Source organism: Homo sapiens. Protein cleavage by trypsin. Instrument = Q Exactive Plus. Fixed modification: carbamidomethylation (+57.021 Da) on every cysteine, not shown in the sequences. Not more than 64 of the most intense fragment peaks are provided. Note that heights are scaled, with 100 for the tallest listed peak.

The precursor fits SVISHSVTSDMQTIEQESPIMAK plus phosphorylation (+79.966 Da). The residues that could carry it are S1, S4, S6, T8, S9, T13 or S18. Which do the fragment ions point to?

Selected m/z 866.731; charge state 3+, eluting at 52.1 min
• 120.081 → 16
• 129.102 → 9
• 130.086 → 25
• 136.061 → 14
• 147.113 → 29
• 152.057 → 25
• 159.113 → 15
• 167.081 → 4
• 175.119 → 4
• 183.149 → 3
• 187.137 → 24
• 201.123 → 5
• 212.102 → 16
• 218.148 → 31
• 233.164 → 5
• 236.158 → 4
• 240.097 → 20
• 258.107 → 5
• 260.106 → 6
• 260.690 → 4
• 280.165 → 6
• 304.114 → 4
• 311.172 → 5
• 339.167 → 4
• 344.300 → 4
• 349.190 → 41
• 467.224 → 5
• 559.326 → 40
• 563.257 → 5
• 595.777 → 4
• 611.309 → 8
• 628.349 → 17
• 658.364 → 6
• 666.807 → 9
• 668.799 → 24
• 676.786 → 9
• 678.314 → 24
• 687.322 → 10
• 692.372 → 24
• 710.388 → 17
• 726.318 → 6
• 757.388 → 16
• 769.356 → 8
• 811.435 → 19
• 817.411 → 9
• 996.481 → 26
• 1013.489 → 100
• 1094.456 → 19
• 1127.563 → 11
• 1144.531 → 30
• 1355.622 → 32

What is seen for b13^2 at 687.322 and y6 at 726.318 fits S18 and does not fit T13. The ions b13^2 at 687.322, b10 at 1013.489 and b11 at 1144.531 fit S18 and not S9. With the modification on S18 there is a fit to b8 at 811.435, b10 at 1013.489 and b11 at 1144.531; with it on T8 there is not. Site = S18; peptide = SVISHSVTSDMQTIEQES(+79.97)PIMAK.

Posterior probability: 99%
Fragment assignments:
  129.10 y1-H2O
  130.09 y1-NH3
  147.11 y1
  159.11 a2
  201.12 y2-NH3
  218.15 y2
  240.10 int(EQ-H2O)
  258.11 int(EQ)
  260.11 int(MQ)
  280.17 y5^2
  304.11 int(TSD)
  349.19 y3
  559.33 y5
  611.31 b6
  628.35 y6-H3PO4
  678.31 b13-H2O^2
  687.32 b13^2
  692.37 b7-H2O
  710.39 b7
  726.32 y6
  757.39 y7-H3PO4
  811.44 b8
  1013.49 b10
  1094.46 y9-H2O
  1127.56 y10-H3PO4
  1144.53 b11
  1355.62 b13-H2O